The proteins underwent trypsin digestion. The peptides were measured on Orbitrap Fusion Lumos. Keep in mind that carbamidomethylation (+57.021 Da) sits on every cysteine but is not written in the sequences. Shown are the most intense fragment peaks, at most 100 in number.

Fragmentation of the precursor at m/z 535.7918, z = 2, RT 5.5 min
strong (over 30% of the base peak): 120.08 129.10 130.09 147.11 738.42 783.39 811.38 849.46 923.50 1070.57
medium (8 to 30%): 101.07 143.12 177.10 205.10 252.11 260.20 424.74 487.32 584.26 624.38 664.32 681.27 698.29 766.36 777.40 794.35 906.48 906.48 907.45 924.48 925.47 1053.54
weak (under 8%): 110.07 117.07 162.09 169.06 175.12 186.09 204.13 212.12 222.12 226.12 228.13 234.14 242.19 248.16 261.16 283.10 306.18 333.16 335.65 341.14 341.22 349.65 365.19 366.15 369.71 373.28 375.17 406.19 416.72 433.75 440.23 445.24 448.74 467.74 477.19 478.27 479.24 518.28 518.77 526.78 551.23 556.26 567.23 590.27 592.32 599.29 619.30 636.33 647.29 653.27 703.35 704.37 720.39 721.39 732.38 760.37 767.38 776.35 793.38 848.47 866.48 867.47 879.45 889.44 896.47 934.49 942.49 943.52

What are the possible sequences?
1. FGQNHNLLK: firm

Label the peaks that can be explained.
| m/z | ion |
|---|---|
| 101.07 | Imm-Q |
| 110.07 | Imm-H |
| 120.08 | Imm-F |
| 129.10 | y1-H2O |
| 130.09 | y1-NH3 |
| 147.11 | y1 |
| 177.10 | a2 |
| 186.09 | int. GQ |
| 205.10 | b2 |
| 228.13 | int. NL |
| 242.19 | y2-H2O |
| 252.11 | int. NH |
| 260.20 | y2 |
| 333.16 | b3 |
| 341.14 | b6-NH3(2+) |
| 341.22 | int. NLL |
| 349.65 | b6(2+) |
| 365.19 | int. HNL |
| 366.15 | int. NHN |
| 369.71 | y6(2+) |
| 373.28 | y3 |
| 406.19 | b7(2+) |
| 433.75 | y7(2+) |
| 478.27 | int. HNLL |
| 479.24 | int. NHNL |
| 487.32 | y4 |
| 526.78 | precursor-H2O(2+) |
| 556.26 | a5 |
| 567.23 | b5-NH3 |
| 584.26 | b5 |
| 624.38 | y5 |
| 681.27 | b6-NH3 |
| 698.29 | b6 |
| 738.42 | y6 |
| 783.39 | a7 |
| 794.35 | b7-NH3 |
| 811.38 | b7 |
| 849.46 | y7-NH3 |
| 866.48 | y7 |
| 906.48 | y8-NH3 |
| 907.45 | b8-NH3 |
| 923.50 | y8 |
| 1070.57 | precursor |

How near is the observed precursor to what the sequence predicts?
theoretical_mz=535.7907; error=+2.0 ppm.

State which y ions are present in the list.
y1, y2, y3, y4, y5, y6, y7 and y8.

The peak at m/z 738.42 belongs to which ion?
Ion y6 is the peak at m/z 738.42: the last 6 residues (NHNLLK), charge 1+.